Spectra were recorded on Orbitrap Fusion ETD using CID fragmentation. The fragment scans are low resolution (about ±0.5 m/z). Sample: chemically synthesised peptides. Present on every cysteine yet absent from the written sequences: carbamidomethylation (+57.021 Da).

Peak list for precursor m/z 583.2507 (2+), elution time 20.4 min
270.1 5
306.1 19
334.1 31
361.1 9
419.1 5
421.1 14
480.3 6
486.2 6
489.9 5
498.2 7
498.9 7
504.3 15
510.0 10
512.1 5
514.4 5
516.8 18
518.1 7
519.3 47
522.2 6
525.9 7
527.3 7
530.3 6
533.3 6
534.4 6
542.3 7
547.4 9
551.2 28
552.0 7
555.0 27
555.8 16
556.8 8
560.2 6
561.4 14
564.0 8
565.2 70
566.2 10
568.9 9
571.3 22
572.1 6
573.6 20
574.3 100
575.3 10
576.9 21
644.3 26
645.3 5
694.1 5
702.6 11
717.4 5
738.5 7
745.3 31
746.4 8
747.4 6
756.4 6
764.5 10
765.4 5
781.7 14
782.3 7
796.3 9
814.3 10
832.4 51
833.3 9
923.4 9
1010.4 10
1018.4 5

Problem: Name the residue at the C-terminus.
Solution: Aspartate, symbol D.

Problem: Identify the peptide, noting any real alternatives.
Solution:
1. M(ox)WSTGPEARD (prob. 98%)

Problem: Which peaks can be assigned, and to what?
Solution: a2 (306.1); b2 (334.1); y3 (361.1); b3 (421.1); b4-H2O (504.3); y9(2+) (510.0); b9(2+) (516.8); b4 (522.2); a5 (551.2); precursor-H2O(2+) (574.3); y6 (644.3); y6 M+1 (645.3); y7 (745.3); y7 M+1 (746.4); y8-H2O (814.3); y8 (832.4); y8 M+1 (833.3); y9 (1018.4)

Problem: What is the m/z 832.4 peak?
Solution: m/z 832.4 = y8; the last 8 residues (STGPEARD), charge 1+.

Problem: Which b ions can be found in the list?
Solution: b2, b3, b4 and b9.

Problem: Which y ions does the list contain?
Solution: y3, y6, y7, y8 and y9.